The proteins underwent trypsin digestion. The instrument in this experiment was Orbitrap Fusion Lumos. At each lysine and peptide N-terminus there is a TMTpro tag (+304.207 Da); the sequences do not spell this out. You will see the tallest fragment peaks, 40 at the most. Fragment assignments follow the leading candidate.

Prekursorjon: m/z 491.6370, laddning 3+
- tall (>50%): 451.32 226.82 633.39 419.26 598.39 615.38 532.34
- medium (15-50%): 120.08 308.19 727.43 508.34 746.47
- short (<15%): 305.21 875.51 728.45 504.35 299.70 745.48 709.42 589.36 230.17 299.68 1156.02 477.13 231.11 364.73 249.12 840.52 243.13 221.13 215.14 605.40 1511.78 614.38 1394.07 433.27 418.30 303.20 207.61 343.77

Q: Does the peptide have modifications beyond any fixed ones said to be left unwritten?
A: Modifications to report: none.

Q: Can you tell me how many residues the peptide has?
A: Residues: 7.

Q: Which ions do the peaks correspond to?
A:
120.08	Imm-F
215.14	internal LT
243.13	internal IE
299.70	y2^2
305.21	whole tag
419.26	b1
451.32	y1
504.35	a2
532.34	b2
598.39	y2
605.40	a3
615.38	b3-18
633.39	b3
709.42	y3-18
727.43	y3
746.47	b4
840.52	y4
875.51	b5

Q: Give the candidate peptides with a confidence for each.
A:
- NLTIEFK (prob. 99%)

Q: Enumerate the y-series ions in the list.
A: y1, y2, y3 and y4.

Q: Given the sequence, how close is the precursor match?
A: Using the theoretical m/z of 491.6371, one obtains an error of -0.3 ppm.